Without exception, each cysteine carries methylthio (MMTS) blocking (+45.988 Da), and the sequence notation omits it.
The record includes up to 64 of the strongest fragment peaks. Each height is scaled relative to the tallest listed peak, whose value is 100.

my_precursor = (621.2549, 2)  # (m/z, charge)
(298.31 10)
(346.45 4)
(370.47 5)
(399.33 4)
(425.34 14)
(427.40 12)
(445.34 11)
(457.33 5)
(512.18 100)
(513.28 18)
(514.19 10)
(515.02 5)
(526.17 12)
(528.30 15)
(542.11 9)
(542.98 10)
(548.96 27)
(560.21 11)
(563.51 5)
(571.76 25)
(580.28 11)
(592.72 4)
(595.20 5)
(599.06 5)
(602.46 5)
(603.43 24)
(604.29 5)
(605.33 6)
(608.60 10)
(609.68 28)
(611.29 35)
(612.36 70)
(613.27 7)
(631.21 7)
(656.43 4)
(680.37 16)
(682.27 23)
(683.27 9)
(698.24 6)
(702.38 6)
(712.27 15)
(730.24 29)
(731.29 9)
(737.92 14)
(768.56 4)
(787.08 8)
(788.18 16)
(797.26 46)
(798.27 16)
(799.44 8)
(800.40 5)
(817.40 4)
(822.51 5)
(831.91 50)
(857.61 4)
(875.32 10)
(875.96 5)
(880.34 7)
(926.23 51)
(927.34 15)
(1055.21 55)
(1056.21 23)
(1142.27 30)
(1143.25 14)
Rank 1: VSEEDAVSCEK (99%)
Mods: only the fixed ones
Molecular formula: C48H80N12O22S2
Monoisotopic mass: 1240.4952 Da
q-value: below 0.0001
From protein: Gelsolin-related protein (BEMITA_LOCUS9370, A0A7S5HGL8)
Location: 115-125
Precursor neutral mass: 1240.495 Da
Order not shown by the fragments: C9-K11
Peak identities:
y7++ 399.33
y3 425.34
b4 445.34
y4 512.18
y4 13C 513.28
y9++ 528.30
b5-H2O 542.11
b5 560.21
y10++ 571.76
y5 611.29
precursor-H2O++ 612.36
b6 631.21
y6 682.27
y6 13C 683.27
a7 702.38
b7-H2O 712.27
b7 730.24
b7 13C 731.29
y7 797.26
y7 13C 798.27
b8 817.40
y8 926.23
y8 13C 927.34
y9 1055.21
y9 13C 1056.21
y10 1142.27
y10 13C 1143.25

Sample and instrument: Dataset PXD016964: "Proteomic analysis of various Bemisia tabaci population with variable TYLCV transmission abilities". Derived from Bemisia tabaci. Conditions of this sample: material: whole adult insects; medium: cotton seedlings. Proteins were cut into peptides with trypsin. Measurements were performed with LTQ Orbitrap Velos as the instrument. Low-resolution MS/MS; allow 0.5 m/z on fragment masses.